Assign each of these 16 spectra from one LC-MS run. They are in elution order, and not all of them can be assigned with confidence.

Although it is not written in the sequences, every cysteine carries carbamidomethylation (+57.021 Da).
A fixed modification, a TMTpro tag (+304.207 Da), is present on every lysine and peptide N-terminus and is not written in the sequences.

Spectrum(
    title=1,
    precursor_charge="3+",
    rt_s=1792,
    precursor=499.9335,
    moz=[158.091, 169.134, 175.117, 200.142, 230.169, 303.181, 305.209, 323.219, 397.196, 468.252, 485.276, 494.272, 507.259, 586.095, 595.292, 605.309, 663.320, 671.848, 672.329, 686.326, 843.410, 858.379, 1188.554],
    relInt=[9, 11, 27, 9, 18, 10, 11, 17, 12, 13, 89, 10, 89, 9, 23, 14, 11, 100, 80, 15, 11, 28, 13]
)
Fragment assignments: nothing assigned
What it could be: no peptide assigned
Neutral mass: 1496.779 Da

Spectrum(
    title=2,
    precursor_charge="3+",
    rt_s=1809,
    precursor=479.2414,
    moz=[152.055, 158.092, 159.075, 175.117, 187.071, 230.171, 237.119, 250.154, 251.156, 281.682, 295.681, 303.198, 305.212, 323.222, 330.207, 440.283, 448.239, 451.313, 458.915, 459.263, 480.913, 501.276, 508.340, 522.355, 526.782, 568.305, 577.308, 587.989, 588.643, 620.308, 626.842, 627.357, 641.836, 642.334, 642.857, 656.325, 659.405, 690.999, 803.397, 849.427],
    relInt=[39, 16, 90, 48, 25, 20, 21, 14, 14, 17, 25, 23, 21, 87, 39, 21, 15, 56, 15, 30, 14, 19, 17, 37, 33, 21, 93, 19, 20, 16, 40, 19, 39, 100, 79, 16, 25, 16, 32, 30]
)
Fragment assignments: nothing assigned
What it could be: no peptide assigned
Neutral mass: 1434.702 Da

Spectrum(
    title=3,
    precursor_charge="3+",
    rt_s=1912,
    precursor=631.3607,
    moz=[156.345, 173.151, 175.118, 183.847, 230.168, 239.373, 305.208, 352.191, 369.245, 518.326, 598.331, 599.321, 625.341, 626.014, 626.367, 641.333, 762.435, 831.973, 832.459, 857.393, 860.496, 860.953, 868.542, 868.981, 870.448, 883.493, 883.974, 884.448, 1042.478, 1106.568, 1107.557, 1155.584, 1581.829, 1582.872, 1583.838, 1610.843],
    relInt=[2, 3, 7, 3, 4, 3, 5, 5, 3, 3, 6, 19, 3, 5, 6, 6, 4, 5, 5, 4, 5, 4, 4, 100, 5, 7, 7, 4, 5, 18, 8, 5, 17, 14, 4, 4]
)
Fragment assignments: y1 at 175.12, y3-NH3 at 352.19, y6 at 641.33, b9++ at 762.44, y8 at 857.39, y10 at 1042.48, y11 at 1155.58
What it could be:
* KLGQSESQGPPR (very likely)
Bonds covered: 6 of 11 | Taxon: Homo sapiens | Neutral mass: 1891.060 Da

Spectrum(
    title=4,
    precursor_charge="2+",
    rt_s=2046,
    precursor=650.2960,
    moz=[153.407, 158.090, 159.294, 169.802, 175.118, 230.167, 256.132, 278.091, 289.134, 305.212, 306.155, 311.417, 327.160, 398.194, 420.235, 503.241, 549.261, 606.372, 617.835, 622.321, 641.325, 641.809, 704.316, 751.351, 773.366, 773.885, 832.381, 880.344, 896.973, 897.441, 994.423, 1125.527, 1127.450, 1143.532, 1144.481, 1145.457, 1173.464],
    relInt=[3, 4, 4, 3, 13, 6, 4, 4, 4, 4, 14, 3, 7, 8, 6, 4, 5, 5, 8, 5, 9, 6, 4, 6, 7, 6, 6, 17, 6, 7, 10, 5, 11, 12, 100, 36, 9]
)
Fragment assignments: y1-NH3 at 158.09, y1 at 175.12, intact tag at 305.21, y2 at 306.16, b1 at 420.24, b4 at 751.35
What it could be:
* DAMENEMR (very likely)
Bonds covered: 4 of 7 | Neutral mass: 1298.577 Da

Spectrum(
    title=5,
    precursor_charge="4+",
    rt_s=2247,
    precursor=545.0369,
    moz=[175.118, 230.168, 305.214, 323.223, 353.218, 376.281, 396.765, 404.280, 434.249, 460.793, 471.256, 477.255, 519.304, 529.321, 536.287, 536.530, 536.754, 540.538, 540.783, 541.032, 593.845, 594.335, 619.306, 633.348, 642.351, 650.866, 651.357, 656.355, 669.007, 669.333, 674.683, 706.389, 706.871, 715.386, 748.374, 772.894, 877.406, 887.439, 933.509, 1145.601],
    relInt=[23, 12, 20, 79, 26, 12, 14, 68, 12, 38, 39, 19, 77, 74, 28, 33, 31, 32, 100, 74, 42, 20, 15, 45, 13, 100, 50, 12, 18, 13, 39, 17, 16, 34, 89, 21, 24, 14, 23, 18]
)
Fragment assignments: nothing assigned
What it could be: unknown
Neutral mass: 2176.118 Da

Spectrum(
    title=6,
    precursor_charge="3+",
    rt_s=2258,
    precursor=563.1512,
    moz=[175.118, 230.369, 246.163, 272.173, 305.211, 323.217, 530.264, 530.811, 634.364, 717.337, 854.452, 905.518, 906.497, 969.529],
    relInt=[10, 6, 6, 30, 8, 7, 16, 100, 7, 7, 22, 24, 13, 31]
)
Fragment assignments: nothing assigned
What it could be: not identified
Neutral mass: 1686.432 Da

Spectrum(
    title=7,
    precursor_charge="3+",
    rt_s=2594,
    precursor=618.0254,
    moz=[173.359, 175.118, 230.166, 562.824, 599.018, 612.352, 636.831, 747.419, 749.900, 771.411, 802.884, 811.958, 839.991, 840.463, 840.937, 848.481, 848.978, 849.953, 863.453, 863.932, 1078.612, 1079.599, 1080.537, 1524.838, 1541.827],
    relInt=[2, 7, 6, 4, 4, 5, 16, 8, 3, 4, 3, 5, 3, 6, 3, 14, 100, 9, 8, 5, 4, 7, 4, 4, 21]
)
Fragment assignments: nothing assigned
What it could be: no confident match
Neutral mass: 1851.054 Da

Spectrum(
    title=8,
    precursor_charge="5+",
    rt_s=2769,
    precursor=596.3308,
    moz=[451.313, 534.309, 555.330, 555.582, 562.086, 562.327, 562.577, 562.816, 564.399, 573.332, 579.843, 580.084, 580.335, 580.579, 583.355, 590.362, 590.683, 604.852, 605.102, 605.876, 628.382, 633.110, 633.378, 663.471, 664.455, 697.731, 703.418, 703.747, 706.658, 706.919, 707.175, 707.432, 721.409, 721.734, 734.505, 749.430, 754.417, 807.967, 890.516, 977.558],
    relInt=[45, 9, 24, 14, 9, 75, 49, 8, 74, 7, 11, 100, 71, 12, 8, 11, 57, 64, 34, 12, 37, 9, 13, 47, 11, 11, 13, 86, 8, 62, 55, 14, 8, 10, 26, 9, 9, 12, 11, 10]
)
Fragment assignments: nothing assigned
What it could be: unknown
Neutral mass: 2976.618 Da

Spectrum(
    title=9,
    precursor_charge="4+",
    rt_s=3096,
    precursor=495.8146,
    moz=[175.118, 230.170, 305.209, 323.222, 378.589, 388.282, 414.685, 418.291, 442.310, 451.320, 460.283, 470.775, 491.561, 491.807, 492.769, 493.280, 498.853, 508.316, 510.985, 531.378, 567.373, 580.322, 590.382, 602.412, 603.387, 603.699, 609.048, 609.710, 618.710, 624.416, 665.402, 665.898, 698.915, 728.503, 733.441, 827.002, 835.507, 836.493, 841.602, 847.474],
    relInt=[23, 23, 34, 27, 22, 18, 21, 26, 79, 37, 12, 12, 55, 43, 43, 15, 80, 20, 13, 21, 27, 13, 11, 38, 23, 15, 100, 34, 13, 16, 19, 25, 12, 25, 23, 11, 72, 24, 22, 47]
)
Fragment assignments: intact tag at 305.21, y4+++ at 378.59, b1 at 418.29, y2++ at 442.31, y1 at 451.32, y6+++ at 460.28, p-NH3++++ at 491.56, y3++ at 498.85, b2 at 531.38, y4++ at 567.37, b3 at 602.41, b4 at 733.44
What it could be:
* ILAMNHLKK (near certain)
Bonds covered: 8 of 8 | Taxon: Homo sapiens | Neutral mass: 1979.229 Da

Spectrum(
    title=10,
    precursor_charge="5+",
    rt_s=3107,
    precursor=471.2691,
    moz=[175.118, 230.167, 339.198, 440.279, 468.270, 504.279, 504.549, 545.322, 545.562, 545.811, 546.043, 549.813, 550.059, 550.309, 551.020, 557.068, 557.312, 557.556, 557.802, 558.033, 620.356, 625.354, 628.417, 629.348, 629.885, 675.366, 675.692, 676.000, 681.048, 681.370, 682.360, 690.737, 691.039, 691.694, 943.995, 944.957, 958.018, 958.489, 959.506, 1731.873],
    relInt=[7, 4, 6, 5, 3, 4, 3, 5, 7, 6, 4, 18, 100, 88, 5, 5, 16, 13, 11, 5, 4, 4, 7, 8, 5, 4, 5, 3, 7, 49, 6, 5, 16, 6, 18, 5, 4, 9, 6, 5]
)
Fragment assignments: nothing assigned
What it could be: no peptide assigned
Neutral mass: 2351.309 Da

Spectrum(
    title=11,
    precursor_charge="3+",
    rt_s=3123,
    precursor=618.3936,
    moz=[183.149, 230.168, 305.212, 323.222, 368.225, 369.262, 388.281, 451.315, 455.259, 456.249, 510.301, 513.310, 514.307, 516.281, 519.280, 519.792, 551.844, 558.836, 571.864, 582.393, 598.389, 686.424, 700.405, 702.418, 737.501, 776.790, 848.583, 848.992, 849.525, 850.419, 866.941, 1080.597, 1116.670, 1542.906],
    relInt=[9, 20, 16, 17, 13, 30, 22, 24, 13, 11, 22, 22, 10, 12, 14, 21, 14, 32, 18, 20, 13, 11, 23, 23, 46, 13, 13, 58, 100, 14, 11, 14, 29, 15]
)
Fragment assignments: intact tag at 305.21, b1++ at 369.26, y1 at 451.32, y7++ at 558.84, b5++ at 571.86, y2 at 598.39, y7 at 1116.67
What it could be:
* KPPPNLFK (likely)
Neutral mass: 1852.159 Da

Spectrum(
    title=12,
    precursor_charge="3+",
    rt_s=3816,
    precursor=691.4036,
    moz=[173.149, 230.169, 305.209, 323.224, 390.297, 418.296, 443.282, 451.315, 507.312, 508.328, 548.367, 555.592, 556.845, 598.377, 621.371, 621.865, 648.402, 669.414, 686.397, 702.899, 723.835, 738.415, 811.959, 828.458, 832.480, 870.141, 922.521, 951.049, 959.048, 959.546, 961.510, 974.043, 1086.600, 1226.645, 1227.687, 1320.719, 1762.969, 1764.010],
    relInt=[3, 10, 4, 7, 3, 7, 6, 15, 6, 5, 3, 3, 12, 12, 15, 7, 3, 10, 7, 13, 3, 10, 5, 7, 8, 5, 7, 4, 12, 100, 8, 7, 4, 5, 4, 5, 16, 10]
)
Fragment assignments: nothing assigned
What it could be: no confident match
Neutral mass: 2071.189 Da

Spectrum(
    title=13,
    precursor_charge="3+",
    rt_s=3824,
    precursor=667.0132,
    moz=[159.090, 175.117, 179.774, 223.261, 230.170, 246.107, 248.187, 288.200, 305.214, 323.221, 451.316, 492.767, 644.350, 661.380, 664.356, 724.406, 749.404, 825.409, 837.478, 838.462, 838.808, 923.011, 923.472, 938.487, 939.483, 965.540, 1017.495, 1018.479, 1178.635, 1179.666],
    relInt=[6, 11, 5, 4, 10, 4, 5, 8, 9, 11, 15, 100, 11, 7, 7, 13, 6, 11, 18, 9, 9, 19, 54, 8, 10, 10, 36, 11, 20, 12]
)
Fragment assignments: nothing assigned
What it could be: unassigned
Neutral mass: 1998.018 Da

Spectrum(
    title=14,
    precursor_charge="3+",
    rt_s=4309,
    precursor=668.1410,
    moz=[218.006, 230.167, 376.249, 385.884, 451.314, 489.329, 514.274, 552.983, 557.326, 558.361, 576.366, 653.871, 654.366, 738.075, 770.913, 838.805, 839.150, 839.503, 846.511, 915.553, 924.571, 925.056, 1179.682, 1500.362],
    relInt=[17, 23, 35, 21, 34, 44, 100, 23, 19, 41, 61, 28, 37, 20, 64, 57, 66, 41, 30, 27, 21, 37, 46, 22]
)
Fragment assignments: nothing assigned
What it could be: unidentified
Neutral mass: 2001.401 Da

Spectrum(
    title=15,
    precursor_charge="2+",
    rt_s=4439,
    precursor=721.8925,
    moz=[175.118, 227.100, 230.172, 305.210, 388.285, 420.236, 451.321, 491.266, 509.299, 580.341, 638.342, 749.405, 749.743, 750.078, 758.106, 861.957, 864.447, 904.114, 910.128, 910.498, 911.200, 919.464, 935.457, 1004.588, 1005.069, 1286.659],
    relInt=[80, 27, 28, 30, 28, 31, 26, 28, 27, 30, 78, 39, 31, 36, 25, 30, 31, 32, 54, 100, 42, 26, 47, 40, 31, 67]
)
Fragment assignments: nothing assigned
What it could be: not identified
Neutral mass: 1441.770 Da

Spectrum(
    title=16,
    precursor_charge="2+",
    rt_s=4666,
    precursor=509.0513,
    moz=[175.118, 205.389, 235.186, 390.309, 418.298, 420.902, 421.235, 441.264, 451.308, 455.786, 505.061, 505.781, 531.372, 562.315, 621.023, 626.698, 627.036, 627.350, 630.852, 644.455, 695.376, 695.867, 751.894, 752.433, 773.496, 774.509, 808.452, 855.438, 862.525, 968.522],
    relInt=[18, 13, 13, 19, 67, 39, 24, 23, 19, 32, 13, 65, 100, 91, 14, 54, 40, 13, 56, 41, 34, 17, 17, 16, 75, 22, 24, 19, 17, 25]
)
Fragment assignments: nothing assigned
What it could be: no confident match
Neutral mass: 1016.088 Da

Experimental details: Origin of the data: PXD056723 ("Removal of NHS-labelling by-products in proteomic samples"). Species listed for the study: Homo sapiens and Bos taurus. Recorded for this sample: strain: Expi293; material: cell line tryptic peptides; treatment: Tris quench. Enzymatic digestion was performed using trypsin. These are HCD spectra acquired on Orbitrap Ascend.